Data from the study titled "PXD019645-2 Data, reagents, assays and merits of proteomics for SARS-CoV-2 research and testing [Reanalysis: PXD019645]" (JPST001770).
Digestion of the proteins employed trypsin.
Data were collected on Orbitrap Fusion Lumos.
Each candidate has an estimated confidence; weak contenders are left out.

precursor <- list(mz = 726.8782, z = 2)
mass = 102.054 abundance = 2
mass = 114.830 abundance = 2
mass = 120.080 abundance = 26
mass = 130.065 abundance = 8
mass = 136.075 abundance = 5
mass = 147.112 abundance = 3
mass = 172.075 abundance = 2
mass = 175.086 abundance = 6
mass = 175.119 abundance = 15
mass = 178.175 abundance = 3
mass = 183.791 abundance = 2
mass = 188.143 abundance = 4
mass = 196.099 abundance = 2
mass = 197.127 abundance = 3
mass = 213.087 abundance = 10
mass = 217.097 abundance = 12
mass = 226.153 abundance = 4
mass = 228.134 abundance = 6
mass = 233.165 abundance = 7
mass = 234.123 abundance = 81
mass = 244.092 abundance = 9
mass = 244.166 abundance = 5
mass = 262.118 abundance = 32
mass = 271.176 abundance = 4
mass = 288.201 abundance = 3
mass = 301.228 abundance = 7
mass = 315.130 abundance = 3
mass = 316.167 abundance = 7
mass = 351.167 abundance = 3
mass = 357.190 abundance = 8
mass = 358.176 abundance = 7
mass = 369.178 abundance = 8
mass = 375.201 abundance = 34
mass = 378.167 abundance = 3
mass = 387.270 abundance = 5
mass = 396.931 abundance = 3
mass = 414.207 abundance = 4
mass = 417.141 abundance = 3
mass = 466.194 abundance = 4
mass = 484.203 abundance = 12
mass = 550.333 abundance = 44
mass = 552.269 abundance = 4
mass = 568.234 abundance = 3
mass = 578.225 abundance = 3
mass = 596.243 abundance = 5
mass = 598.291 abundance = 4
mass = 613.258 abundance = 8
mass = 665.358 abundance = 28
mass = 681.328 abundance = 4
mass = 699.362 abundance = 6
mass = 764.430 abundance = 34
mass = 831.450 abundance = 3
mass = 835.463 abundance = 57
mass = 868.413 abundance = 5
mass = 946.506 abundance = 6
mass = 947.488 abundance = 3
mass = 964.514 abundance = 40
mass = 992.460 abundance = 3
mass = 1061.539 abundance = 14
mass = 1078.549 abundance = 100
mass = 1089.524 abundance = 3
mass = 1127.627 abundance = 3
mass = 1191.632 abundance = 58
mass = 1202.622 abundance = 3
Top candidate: NFLNEAVDYVIR, 0.99
Elemental formula: C66H101N17O20
Monoisotopic mass: 1451.7409 Da
Precursor mass error: +0.7 ppm
Matched intensity: 75%
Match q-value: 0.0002
Annotated peaks: 102.054 = Imm-E, 120.080 = Imm-F, 136.075 = Imm-Y, 175.119 = y1, 228.134 = LN internal, 234.123 = a2, 244.092 = NE internal, 262.118 = b2, 271.176 = y2-17, 288.201 = y2, 315.130 = NEA internal, 357.190 = b3-18, 358.176 = b3-17, 375.201 = b3, 378.167 = VDY internal, 387.270 = y3, 550.333 = y4, 665.358 = y5, 764.430 = y6, 835.463 = y7, 947.488 = y8-17, 964.514 = y8, 1078.549 = y9, 1191.632 = y10